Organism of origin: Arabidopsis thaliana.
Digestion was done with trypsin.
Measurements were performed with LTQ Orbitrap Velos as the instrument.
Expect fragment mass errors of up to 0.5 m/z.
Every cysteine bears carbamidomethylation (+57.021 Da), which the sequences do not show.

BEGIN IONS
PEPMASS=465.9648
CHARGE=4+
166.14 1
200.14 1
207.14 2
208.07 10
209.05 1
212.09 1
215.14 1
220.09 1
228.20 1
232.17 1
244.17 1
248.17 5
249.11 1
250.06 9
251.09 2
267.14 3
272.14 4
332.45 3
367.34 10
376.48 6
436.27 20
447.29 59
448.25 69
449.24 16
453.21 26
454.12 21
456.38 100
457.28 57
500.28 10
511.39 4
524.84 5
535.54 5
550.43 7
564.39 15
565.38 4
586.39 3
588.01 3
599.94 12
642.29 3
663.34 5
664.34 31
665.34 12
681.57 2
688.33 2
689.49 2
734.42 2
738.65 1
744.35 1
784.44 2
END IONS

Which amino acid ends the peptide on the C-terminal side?
Arginine, i.e. R.

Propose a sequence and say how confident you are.
(-17.03)-QQQHHHNPHAYNNPR (99%)

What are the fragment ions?
447.29,b7++
453.21,y11+++
436.27,y7++
564.39,b9++
599.94,b10++
500.28,y4
663.34,y5
272.14,y2
332.45,y5++
642.29,b5
681.57,b11++